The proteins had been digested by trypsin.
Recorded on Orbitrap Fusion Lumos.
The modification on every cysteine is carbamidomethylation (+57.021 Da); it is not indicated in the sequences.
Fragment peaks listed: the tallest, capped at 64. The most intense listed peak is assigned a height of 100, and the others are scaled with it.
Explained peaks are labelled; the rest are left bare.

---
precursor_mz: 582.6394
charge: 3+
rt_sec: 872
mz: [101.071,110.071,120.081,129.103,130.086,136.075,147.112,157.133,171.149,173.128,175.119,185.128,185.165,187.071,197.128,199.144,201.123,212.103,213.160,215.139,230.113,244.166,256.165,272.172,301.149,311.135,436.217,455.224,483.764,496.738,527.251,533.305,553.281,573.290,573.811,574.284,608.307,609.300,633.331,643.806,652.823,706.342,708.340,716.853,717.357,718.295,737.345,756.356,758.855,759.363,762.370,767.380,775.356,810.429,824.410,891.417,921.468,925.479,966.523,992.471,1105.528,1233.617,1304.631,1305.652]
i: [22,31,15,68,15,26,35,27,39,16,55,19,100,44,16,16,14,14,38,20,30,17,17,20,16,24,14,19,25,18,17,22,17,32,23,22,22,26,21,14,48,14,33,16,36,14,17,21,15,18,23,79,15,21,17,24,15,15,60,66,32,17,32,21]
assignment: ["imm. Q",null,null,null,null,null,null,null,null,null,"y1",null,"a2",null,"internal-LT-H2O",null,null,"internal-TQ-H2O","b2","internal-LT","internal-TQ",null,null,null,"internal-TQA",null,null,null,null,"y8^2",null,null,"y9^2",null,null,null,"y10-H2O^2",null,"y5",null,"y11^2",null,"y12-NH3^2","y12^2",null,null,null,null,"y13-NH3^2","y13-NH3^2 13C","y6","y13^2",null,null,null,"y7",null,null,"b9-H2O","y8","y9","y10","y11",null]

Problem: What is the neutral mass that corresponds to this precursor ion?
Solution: 1744.896 Da. Working: subtract the proton mass 1.00728 from the m/z, then multiply by 3.

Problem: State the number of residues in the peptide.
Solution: Number of residues: 15.

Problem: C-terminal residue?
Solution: Arginine, R.

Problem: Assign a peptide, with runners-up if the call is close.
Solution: VLTQAQLTEESNKER (confidence 99%)

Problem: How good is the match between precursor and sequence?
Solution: Theory gives m/z 582.6391; the error is then +0.5 ppm.

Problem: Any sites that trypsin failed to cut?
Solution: 1, after K13.